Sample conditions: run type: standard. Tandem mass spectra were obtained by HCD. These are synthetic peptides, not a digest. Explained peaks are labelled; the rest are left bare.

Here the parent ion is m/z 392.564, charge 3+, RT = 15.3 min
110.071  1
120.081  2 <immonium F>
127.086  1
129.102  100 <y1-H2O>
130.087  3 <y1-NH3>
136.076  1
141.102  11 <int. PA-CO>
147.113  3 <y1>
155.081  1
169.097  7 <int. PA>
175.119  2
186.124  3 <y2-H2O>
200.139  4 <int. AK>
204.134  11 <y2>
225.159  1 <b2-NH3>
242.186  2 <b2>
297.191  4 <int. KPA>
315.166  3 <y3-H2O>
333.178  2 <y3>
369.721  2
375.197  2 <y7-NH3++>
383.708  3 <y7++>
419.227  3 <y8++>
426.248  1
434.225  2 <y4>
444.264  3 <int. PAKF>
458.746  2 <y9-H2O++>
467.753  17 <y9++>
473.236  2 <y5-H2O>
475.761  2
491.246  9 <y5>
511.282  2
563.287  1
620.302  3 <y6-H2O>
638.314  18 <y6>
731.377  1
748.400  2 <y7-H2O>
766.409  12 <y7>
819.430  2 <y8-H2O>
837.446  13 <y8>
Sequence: LKPAKFGTEGK
Posterior probability: 99%
Other contenders: none found
PTMs: none
Formula: C54H90N14O15
Intensity explained: 94%
Residues whose order the peaks leave open: L1-K2